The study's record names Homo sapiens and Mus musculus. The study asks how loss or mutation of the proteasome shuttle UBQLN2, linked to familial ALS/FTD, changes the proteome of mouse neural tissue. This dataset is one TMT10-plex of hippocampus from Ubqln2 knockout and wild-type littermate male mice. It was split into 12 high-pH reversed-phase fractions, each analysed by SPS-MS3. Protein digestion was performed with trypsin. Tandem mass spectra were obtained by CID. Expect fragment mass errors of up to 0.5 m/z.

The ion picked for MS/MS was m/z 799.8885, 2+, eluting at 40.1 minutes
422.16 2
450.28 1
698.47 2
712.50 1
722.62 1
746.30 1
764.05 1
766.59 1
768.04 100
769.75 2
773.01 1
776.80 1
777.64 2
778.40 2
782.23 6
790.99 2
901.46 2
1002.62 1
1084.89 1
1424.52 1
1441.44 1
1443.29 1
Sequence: [+229.1629]-GYM[+15.9949]TPTSPAGSER 90%
Mods: a TMT 6/10/11-plex tag on the N-terminus and oxidation on M3; Molecular formula: C64[13C]4H108N17[15N]O24S; Precursor mass error: +1.0 ppm; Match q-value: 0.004; Protein match: Protein bassoon (Bsn, O88737); Taxon: Mus musculus; Neutral mass: 1597.762 Da; Order not shown by the fragments: G1-Y2, M3-T4, P5-R13
Labelled peaks: a2 at 422.16; b2 at 450.28; b4 at 698.47; b5-H2O at 777.64; b5-NH3 at 778.40; p-H2O++ at 790.99